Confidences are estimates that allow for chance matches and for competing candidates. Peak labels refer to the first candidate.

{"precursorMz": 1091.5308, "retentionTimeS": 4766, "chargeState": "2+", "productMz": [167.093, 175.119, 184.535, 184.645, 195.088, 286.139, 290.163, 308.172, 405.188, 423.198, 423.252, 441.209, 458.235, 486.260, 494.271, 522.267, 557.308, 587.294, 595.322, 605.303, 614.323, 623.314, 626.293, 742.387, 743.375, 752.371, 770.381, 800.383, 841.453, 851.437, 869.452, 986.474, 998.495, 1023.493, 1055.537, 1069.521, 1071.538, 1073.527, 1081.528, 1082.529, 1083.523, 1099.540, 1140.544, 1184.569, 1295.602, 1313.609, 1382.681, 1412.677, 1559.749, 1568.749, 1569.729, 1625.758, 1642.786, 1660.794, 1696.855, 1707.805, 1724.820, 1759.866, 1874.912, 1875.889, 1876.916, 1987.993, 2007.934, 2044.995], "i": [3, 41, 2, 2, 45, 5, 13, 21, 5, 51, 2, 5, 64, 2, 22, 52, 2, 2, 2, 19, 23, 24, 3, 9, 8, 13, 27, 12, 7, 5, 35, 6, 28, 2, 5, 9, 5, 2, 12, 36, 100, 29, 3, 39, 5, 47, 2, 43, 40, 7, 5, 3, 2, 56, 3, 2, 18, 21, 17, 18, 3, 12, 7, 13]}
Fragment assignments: 167.093: a2, 175.119: y1, 195.088: b2, 286.139: int GLD, 290.163: b3-H2O, 308.172: b3, 405.188: b4-H2O, 423.198: b4, 441.209: y4-NH3, 458.235: y4, 494.271: a5, 522.267: b5, 557.308: y5, 595.322: a6, 605.303: b6-H2O, 614.323: y6, 623.314: b6, 626.293: int PWGEGV, 742.387: a7, 743.375: y7, 752.371: b7-H2O, 770.381: b7, 800.383: y8, 841.453: a8, 851.437: b8-H2O, 869.452: b8, 986.474: y9, 998.495: b9, 1081.528: b10-H2O, 1082.529: prec-H2O++, 1083.523: y10, 1099.540: b10, 1184.569: y11, 1295.602: y12-H2O, 1313.609: y12, 1382.681: b12, 1412.677: y13, 1559.749: y14, 1568.749: b14, 1625.758: b15, 1642.786: y15-H2O, 1660.794: y15, 1724.820: b16, 1759.866: y16, 2007.934: b19, 2044.995: y19
Top hit: HGLDVTFVETPWGEGVPADR - 99%
Mass error: -0.9 ppm | Share of listed intensity explained: 92% | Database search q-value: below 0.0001 | Protein: L-aspartate--glyoxylate aminotransferase (bhcA, A1B8Z3) | Location: 101-120 | Taxon: Paracoccus denitrificans | Stretches of unproven order: P17-D19

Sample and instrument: This one is from Paracoccus denitrificans SD1. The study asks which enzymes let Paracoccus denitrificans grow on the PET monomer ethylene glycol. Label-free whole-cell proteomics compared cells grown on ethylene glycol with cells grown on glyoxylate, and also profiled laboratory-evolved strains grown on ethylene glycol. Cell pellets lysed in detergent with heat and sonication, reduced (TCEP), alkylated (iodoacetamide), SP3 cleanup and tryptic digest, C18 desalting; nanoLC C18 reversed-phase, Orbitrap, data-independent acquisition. Recorded for this sample: material: cells. Protein digestion was performed with trypsin. Instrument and fragmentation method: Orbitrap Exploris 480, HCD.